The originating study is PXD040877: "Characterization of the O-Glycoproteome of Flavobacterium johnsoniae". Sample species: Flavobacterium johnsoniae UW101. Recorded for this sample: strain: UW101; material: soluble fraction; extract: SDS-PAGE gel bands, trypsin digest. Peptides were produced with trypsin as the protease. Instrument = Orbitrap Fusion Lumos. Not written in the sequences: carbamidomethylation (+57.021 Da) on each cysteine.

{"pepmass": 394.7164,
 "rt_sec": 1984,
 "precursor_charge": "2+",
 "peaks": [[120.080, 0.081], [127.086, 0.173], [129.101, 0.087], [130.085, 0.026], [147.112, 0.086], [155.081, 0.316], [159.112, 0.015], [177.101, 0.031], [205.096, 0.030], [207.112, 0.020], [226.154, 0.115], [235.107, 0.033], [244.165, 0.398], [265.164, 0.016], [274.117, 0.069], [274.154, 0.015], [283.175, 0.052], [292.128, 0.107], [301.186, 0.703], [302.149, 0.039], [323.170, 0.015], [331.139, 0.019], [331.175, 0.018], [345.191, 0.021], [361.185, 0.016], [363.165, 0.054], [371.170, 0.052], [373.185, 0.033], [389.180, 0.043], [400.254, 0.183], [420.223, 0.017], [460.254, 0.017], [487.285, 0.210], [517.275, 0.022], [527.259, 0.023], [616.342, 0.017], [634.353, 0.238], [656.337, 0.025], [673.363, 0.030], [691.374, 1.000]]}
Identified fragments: 147.112 (y1); 244.165 (y2); 301.186 (y3); 400.254 (y4); 487.285 (y5); 634.353 (y6); 691.374 (y7); 155.081 (b2); 302.149 (b3); 389.180 (b4); 129.101 (y1-H2O); 130.085 (y1-NH3); 226.154 (y2-H2O); 283.175 (y3-H2O); 616.342 (y6-H2O); 673.363 (y7-H2O); 371.170 (b4-H2O); 527.259 (b6-H2O); 127.086 (a2); 274.154 (a3); 361.185 (a4); 177.101 (int(GF-CO)); 205.096 (int(GF)); 207.112 (int(FS-CO)); 235.107 (int(FS)); 274.117 (int(GFS-H2O)); 292.128 (int(GFS)); 120.080 (imm(F))
Peptide: PGFSVGPK
Probability correct: 99%
Not ruled out: nothing close
PTMs: none | Calculated mass: 787.4228 Da | Mass error: -5.8 ppm | Explained intensity: 94% | Source protein: Cyclohex-1-ene-1-carbonyl-CoA dehydrogenase (Fjoh_0455, A5FMS2) | Location: 191-198 | Neutral mass: 787.418 Da | Residues the ladder does not order: none